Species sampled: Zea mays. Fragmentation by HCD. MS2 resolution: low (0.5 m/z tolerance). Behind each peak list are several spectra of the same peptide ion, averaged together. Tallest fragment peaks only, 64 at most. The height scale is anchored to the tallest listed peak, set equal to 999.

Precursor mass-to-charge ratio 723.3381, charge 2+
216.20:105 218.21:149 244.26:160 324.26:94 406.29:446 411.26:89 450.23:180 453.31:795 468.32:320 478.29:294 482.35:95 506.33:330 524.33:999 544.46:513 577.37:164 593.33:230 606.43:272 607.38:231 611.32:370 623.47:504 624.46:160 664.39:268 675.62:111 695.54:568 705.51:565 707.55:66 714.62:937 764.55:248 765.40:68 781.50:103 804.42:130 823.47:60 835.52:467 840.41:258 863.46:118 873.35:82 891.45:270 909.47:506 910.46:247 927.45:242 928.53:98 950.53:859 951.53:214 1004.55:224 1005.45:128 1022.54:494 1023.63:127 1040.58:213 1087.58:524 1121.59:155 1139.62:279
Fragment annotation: 406.29 [y3 +VC[+57.0215]K], 606.43 [y5 +SI], 707.55 [y6 +T], 764.55 [y7 +G], 835.52 [y8 +A], 950.53 [y9 +D], 1087.58 [y10 +H], 544.46 [y10^2], 623.47 [y12^2 +SA], 611.32 [b6], 840.41 [b9 +AGT], 927.45 [b10 +S], 1040.58 [b11 +I], 1139.62 [b12 +V], 478.29 [b5-18], 593.33 [b6-18], 664.39 [b7-18], 823.47 [b9-17], 909.47 [b10-18], 1022.54 [b11-18], 1121.59 [b12-18], 468.32 [a5], 714.62 [parent-18^2], 765.40 [y7 isotope], 910.46 [b10-18 isotope], 928.53 [b10 isotope], 951.53 [y9 isotope], 1023.63 [b11-18 isotope]
Leading candidate: EASAHDAGTSIVC[+57.0215]K [confident]
Modifications: carbamidomethylation on C13 | Theoretical neutral mass: 1444.6616 Da | Residues whose order the peaks leave open: E1-A2, S3-A4, C13-K14